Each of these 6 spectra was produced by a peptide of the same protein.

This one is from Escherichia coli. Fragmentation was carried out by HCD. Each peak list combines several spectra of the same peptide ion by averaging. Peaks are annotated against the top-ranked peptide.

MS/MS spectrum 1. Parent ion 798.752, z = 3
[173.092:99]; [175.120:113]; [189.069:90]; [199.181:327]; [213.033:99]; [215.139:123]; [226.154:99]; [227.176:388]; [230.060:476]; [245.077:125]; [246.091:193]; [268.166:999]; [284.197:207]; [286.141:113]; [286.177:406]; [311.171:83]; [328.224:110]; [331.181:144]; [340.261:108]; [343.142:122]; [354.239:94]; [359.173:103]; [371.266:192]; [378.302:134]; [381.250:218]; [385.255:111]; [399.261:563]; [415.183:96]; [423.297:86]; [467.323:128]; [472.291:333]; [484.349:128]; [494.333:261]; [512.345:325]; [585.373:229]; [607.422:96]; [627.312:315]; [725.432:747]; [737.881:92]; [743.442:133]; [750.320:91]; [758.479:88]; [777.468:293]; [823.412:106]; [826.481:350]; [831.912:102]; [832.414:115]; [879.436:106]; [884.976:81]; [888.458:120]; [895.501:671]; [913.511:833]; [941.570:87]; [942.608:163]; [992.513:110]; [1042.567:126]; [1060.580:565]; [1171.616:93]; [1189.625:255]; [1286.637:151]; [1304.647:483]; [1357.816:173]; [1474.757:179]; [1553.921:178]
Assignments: b2 (173.09) | y1 (175.12) | internal LL-28 (199.18) | internal TL (215.14) | internal LL (227.18) | internal DE (245.08) | b3-18 (268.17) | internal LLG (284.20) | internal GLD (286.14) | b3 (286.18) | internal TLL (328.22) | internal LLL (340.26) | a4 (371.27) | b4-18 (381.25) | y3 (385.26) | b4 (399.26) | internal GLDE (415.18) | y4 (472.29) | a5 (484.35) | b5-18 (494.33) | b5 (512.35) | y5 (585.37) | b6-18 (607.42) | y11^2+ (627.31) | y7-18 (725.43) | y7 (743.44) | y8-64 (826.48) | b9-18 (895.50) | b9 (913.51) | y10-64 (1060.58) | y11-64 (1189.63) | y12-64 (1304.65) | y14-64 (1474.76)
Match: ATLLLLGM(carb)GLDEFSM(ox)SAISIPR 99%

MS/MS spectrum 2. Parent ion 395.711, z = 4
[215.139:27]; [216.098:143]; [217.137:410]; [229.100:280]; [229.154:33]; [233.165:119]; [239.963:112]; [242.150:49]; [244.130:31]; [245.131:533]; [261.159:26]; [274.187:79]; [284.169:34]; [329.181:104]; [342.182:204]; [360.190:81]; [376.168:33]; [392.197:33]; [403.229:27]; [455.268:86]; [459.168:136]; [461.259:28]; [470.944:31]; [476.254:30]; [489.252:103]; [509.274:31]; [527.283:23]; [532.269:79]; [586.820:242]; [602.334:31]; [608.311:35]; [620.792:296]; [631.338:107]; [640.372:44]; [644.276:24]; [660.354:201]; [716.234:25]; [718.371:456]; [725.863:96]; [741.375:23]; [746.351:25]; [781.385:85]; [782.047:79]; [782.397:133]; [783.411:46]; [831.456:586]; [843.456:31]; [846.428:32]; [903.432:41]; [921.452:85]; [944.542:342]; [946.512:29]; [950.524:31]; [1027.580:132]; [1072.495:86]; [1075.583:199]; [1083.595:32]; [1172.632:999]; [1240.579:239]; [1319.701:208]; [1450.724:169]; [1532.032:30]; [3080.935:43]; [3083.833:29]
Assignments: a2 (217.14) | b2 (245.13) | y2 (274.19) | internal MFP (376.17) | b3 (392.20) | y3 (403.23) | a4 (461.26) | b4 (489.25) | precursor^3+ (527.28) | y4 (532.27) | y5 (631.34) | y6 (718.37) | y7 (831.46) | y8 (944.54) | y9-64 (1027.58)
Match: IMFPM(ox)IISVEEVR 85%; alternatively IM(ox)FPMIISVEEVR 15%

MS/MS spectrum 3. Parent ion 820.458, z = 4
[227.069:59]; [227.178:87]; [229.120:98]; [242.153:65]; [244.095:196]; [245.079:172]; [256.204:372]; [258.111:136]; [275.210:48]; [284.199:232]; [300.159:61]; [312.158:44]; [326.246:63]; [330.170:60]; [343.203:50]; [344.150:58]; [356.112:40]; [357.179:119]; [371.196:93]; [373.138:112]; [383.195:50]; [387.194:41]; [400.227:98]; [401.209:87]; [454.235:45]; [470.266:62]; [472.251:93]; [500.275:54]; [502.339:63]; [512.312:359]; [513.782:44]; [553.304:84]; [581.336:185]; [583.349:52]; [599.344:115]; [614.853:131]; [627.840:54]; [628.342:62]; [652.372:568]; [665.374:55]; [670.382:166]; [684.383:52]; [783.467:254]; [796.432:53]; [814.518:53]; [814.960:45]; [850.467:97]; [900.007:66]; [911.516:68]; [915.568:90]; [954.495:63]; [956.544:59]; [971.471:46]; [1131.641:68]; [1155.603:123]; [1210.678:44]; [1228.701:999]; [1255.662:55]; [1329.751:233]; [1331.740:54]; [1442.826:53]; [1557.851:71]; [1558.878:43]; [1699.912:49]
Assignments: internal DE-18 (227.07) | internal IL (227.18) | internal ID (229.12) | internal IQ (242.15) | internal QD (244.10) | internal DE (245.08) | a2 (256.20) | internal AAD (258.11) | y2 (275.21) | b2 (284.20) | internal ADL (300.16) | internal DLT-18 (312.16) | internal VIL (326.25) | internal DLT (330.17) | internal DEV (344.15) | internal IQD (357.18) | internal AADL (371.20) | internal QDE (373.14) | internal DLSA (387.19) | internal SAIQ (400.23) | internal ADLT (401.21) | y4 (502.34) | b4 (512.31) | b5-18 (581.34) | b5 (599.34) | y11^2+ (614.85) | b6-18 (652.37) | y12^2+ (665.37) | b6 (670.38) | b7 (783.47) | y7 (814.52) | y15^2+ (814.96) | y16^2+ (850.47) | y17^2+ (900.01) | b8 (911.52) | y8 (915.57) | y18^2+ (956.54) | y10 (1131.64) | b10 (1155.60) | y11-18 (1210.68) | y11 (1228.70) | y12 (1329.75) | y25-18^2+ (1331.74) | y13 (1442.83) | y14 (1557.85) | y14 isotope (1558.88) | y16 (1699.91)
Match: (cam)-IIDLSAIQDEVILVAADLTPSETAQLNLKK 95%

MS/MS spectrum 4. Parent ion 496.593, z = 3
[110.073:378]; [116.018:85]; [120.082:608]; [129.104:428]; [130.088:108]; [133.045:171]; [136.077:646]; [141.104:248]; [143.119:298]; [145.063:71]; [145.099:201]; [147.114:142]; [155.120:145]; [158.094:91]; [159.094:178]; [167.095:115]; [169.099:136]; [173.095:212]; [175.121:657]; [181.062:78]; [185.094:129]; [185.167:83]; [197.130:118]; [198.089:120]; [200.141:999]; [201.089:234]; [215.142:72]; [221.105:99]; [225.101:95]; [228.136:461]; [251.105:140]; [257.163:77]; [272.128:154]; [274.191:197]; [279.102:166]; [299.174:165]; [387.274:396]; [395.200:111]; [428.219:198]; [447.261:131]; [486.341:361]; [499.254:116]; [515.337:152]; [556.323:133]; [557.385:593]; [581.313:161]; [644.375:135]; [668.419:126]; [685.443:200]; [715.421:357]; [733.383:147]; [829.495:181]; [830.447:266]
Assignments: immonium C(cam) (133.05) | y1-17 (158.09) | y1 (175.12) | a2 (200.14) | b2 (228.14) | y2-17 (257.16) | internal AEA (272.13) | y2 (274.19) | b3 (299.17) | y3 (387.27) | b4 (428.22) | y4 (486.34) | b5 (499.25) | y5 (557.39) | y6-17 (668.42) | y6 (685.44) | y8 (829.50)
Match: (cam)-AVAEAC(cam)GSQAVIVR 99%

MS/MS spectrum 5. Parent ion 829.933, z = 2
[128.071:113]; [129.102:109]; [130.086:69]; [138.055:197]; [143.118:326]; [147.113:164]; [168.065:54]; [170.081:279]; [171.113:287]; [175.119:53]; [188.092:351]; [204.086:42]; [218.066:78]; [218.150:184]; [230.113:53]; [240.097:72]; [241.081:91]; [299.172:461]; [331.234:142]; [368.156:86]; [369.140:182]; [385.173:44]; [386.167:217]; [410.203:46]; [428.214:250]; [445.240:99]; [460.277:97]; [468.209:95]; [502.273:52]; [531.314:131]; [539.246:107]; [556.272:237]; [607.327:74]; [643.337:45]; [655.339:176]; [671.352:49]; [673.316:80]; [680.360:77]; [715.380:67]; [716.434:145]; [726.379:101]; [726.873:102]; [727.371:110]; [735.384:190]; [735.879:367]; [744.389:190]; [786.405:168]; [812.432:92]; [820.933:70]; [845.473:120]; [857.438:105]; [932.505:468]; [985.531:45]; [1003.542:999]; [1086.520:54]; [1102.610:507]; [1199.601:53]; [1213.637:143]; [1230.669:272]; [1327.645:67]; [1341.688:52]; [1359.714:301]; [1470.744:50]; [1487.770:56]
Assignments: y1-18 (129.10) | y1-17 (130.09) | a2 (143.12) | y1 (147.11) | b2 (171.11) | y2 (218.15) | b3 (299.17) | y3 (331.23) | internal QEQ-18 (368.16) | internal QEQ (386.17) | b4-18 (410.20) | b4 (428.21) | y4 (460.28) | y5 (531.31) | b5-17 (539.25) | b5 (556.27) | y11-18^2+ (607.33) | b6 (655.34) | b7 (726.38) | y13-18^2+ (735.88) | precursor-18^2+ (820.93) | b11 (1199.60) | y11-18 (1213.64) | y13-18 (1470.74)
Match: AVQEQVASEK(cm)AELAK 99%

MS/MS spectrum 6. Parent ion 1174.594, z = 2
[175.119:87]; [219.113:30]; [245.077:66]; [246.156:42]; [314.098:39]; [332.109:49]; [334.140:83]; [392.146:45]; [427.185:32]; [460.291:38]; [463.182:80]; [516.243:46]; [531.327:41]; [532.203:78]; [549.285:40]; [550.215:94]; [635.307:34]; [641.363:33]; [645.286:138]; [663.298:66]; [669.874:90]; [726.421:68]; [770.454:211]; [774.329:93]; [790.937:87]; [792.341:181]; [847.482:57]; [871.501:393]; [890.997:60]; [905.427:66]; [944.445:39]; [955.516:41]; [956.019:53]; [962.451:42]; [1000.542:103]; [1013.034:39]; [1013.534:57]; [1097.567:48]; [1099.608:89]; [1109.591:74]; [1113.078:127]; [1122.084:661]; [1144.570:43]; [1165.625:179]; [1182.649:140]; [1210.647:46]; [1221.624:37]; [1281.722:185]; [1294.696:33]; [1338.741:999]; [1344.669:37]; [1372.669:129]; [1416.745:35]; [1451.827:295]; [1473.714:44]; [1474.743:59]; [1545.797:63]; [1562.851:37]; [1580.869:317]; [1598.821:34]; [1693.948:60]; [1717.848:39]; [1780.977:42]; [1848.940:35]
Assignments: y1 (175.12) | b2 (219.11) | y2 (246.16) | internal DES-18 (314.10) | internal DES (332.11) | b3 (334.14) | internal FDE (392.15) | y4 (460.29) | b4 (463.18) | internal VM(cam)VE (516.24) | y5 (531.33) | b5-18 (532.20) | b5 (550.22) | a6 (635.31) | b6-18 (645.29) | b6 (663.30) | y8 (770.45) | b7-18 (774.33) | b7 (792.34) | y9 (871.50) | b8 (905.43) | b9-18 (944.45) | b9 (962.45) | y10 (1000.54) | y11 (1099.61) | y17-18 (1780.98)
Match: AFDESIEIGVM(cam)VETPAAATIAR 99%

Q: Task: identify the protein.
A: Phosphoenolpyruvate-protein phosphotransferase (ptsI, P08839).

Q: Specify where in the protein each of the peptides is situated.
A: IIDLSAIQDEVILVAADLTPSETAQLNLKK (146-175), AVQEQVASEKAELAK (241-255), AVAEACGSQAVIVR (319-332), IMFPMIISVEEVR (388-400), AFDESIEIGVMVETPAAATIAR (419-440), ATLLLLGMGLDEFSMSAISIPR (511-532).

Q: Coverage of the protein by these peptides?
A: 116 of the 575 residues, or 20%.